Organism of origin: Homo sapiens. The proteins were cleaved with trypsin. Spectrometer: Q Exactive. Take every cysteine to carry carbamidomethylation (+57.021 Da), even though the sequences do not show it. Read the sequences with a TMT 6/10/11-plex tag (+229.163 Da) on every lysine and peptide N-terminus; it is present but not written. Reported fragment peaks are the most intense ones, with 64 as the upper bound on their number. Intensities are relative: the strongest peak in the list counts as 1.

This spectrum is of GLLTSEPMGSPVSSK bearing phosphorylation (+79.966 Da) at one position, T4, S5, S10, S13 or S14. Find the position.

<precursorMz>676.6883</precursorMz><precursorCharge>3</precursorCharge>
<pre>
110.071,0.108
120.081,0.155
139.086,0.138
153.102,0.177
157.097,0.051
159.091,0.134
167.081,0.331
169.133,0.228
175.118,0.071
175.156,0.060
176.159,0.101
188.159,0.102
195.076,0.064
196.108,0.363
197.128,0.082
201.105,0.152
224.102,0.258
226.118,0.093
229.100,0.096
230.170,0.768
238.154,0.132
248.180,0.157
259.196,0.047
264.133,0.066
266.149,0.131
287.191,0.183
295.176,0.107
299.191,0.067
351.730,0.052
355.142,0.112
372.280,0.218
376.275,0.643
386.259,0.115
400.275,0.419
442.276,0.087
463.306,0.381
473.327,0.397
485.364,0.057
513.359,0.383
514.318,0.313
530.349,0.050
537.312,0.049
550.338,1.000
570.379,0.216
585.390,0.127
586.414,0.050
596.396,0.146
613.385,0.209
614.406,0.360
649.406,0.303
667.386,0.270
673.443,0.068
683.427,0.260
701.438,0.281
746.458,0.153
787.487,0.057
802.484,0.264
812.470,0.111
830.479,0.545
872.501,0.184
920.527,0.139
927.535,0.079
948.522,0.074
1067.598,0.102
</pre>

What is seen for y3 at 550.338, y4 at 649.406 and y5 at 746.458 fits S10 and does not fit S13. Placement on S10 fits y2 at 463.306, y3 at 550.338 and y4 at 649.406; placement on S14 does not. The observation of b5 at 701.438, b6 at 830.479 and b7 at 927.535 is consistent with S10 and inconsistent with S5. The site turns out to be S10: GLLTSEPMGS[Phospho]PVSSK.

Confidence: 0.99
What each peak is: y3 550.338, whole tag 230.170, y1 376.275, b6 830.479, b2 400.275, b3 513.359, y2 463.306, b4 614.406, y4 649.406, b5 701.438, a6 802.484, b5-H2O 683.427, PV-CO internal 169.133, a2 372.280, y7-H3PO4 872.501, b1 287.191, y5 746.458, PM-CO internal 201.105, b4-H2O 596.396, b6-H2O 812.470, PM internal 229.100, PV internal 197.128, b7 927.535, a5 673.443, a3 485.364, a4 586.414, a1 259.196